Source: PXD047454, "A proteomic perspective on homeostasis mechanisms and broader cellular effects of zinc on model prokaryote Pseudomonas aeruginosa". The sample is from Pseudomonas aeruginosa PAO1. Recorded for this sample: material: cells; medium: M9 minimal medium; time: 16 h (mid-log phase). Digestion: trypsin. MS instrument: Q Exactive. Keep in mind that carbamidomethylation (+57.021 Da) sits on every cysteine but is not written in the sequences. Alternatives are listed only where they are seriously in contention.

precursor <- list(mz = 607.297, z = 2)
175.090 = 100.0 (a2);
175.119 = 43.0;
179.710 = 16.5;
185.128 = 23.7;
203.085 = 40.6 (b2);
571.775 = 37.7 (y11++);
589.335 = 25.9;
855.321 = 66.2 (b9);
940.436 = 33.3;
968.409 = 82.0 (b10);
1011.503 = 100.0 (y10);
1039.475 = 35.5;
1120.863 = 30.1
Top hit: AMAANDTTGLVK, carrying a sodium ion in place of a proton (+21.982 Da) at an undetermined site - about even
Measured neutral mass: 1212.579 Da